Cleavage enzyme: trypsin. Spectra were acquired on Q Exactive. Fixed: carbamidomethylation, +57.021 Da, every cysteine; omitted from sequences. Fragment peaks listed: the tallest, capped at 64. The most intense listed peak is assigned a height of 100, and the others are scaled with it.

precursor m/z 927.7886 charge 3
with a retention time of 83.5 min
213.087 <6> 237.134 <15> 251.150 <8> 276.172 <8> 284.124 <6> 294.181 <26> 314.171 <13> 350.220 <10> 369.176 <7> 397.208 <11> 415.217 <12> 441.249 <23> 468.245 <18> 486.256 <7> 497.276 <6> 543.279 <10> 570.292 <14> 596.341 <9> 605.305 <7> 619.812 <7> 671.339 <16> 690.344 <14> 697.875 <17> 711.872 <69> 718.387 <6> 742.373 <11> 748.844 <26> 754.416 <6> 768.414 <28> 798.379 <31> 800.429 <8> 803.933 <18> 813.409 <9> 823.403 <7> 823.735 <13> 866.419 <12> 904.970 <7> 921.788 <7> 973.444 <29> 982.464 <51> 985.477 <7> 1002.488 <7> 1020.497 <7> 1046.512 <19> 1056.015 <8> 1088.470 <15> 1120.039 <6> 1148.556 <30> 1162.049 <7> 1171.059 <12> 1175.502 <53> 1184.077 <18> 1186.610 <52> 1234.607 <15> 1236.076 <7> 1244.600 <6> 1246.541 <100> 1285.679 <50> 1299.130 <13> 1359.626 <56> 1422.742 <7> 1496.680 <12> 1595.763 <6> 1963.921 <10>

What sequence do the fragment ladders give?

Precursor at m/z 927.7886 and 3+, hence neutral mass 2780.344 Da.

Reading the y ions from the C-terminus, with water plus a proton (19.018) as the start:
y2 294.181: +275.163 = a gap consistent with F + K
y3 441.249: +147.068 = F
y4 570.292: +129.043 = E
y5 671.339: +101.047 = T
y6 742.373: +71.034 = A
y7 813.409: +71.036 = A
y8 973.444: +160.035 = C(+57.02)
y9 1088.470: +115.026 = D
y10 1175.502: +87.032 = S
y11 1246.541: +71.039 = A
y12 1359.626: +113.085 = L/I
y13 1496.680: +137.054 = H
y14 1595.763: +99.083 = V
y(n) 1963.921: +368.158 = a gap, not read here
Spacing between the final y ion and MH+: 817.43 = a gap, not read here

Here is the b series, read from the N-terminus and starting from a proton (1.007):
b(n) 314.171: +313.164 = a gap, not read here
b(n) 415.217: +101.046 = T
b(n) 486.256: +71.039 = A
b(n) 543.279: +57.023 = G
b(n) 690.344: +147.065 = F
b(n) 1186.610: +496.266 = a gap, not read here
b(n) 1285.679: +99.069 = V
b(n) 1422.742: +137.063 = H

The complement of y 1963.921 lies 128.09 from b 690.344: K

That gives <gap 313.164>TAGFK<gap 368.158>VHLASDCAATEF<gap 275.163>; these steps do not settle the rest. L is written for L/I.

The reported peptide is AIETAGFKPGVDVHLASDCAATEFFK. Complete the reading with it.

The gap of 313.164 is AIE, calculated 313.164.
The gap of 368.158 is PGVD, calculated 368.170.
The gap of 275.163 is FK, calculated 275.163.
The whole peptide comes to 2780.348 Da, against 2780.344 measured.

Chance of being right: 0.99
Ions assigned: [(237.134, "int VH"), (251.150, "int HL"), (276.172, "y2-H2O"), (294.181, "y2"), (314.171, "b3"), (350.220, "int VHL"), (369.176, "int PGVD"), (397.208, "b4-H2O"), (415.217, "b4"), (441.249, "y3"), (468.245, "b5-H2O"), (486.256, "b5"), (543.279, "b6"), (570.292, "y4"), (605.305, "int PGVDVH"), (671.339, "y5"), (690.344, "b7"), (711.872, "b14^2"), (742.373, "y6"), (748.844, "y13^2"), (768.414, "b15^2"), (798.379, "y14^2"), (800.429, "b8-H2O"), (803.933, "b16^2"), (813.409, "y7"), (823.403, "y23^3"), (823.735, "y23^3 M+1"), (866.419, "y24^3"), (904.970, "b18^2"), (921.788, "parent-H2O^3"), (973.444, "y8"), (982.464, "y18^2"), (1020.497, "b20^2"), (1046.512, "y19^2"), (1056.015, "b21^2"), (1088.470, "y9"), (1120.039, "y20^2"), (1148.556, "y21^2"), (1162.049, "b23-H2O^2"), (1171.059, "b23^2"), (1175.502, "y10"), (1184.077, "y22^2"), (1186.610, "b12"), (1234.607, "y23^2"), (1236.076, "b24-NH3^2"), (1244.600, "b24^2"), (1246.541, "y11"), (1285.679, "b13"), (1299.130, "y24^2"), (1359.626, "y12"), (1422.742, "b14"), (1496.680, "y13"), (1595.763, "y14"), (1963.921, "y18")]